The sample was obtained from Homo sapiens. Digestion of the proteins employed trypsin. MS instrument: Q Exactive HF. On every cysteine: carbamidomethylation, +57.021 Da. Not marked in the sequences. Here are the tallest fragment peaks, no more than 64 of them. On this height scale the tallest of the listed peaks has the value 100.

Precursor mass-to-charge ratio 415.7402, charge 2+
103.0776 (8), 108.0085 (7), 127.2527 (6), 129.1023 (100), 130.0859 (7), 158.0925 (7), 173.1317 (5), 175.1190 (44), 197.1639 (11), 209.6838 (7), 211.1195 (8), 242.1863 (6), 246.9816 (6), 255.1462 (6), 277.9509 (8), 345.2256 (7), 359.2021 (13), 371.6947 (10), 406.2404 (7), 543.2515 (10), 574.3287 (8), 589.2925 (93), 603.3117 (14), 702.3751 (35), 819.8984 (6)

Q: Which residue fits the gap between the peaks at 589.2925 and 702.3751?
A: The step is 113.0826; leucine or isoleucine (L/I) has residue mass 113.0841 and matches it.

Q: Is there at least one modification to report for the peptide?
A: No modification to report.

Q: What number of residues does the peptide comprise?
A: A total of 7 residues.

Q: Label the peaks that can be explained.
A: 175.1190 [y1 +R]; 359.2021 [y3 +SP]; 589.2925 [y5 +TE]; 702.3751 [y6 +I]; 242.1863 [b2 +KI]; 158.0925 [y1-NH3]; 255.1462 [y2-NH3]

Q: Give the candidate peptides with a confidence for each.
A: KITESPR
Estimated confidence: 0.95

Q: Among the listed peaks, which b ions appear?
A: b2.

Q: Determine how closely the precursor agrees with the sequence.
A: With a calculated m/z of 415.7402, the error comes to +0.1 ppm.

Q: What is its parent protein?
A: TP53-binding protein 1 (TP53BP1, Q12888), residues 1652 to 1658.

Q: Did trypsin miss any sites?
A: Count: 1. Location: after K1.